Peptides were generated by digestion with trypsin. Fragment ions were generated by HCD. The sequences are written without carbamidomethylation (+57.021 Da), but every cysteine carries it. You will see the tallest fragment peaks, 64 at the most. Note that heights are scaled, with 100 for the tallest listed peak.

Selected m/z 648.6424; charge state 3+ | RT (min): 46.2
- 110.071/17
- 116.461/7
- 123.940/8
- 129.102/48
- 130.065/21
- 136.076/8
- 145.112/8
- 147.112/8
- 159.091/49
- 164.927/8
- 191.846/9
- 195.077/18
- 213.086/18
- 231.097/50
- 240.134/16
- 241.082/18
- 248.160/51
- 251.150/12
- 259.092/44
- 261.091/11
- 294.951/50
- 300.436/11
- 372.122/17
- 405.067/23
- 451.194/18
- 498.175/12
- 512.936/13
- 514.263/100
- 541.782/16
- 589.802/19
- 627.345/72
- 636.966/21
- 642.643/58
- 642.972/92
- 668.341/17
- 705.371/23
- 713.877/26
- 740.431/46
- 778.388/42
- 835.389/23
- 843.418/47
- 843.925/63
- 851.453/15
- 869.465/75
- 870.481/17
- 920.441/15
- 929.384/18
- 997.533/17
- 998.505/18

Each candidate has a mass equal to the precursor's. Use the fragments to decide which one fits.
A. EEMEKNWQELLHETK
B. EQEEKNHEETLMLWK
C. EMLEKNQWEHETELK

EEMEKNWQELLHETK, labeled A. How many b and y ions match? 9 for A, 2 for B and 2 for C.

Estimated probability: 99%
Ion assignments:
Imm-H: 110.07
y1-H2O: 129.10
y1: 147.11
Imm-W: 159.09
a2: 231.10
b2-H2O: 241.08
y2: 248.16
LH internal: 251.15
b2: 259.09
EM internal: 261.09
b3-H2O: 372.12
y4: 514.26
y5: 627.35
prec-H2O+++: 642.64
prec-NH3+++: 642.97
y6: 740.43
y13++: 843.42
y13++ isotope: 843.93
y7-H2O: 851.45
y7: 869.47
b7-H2O: 929.38
y8: 997.53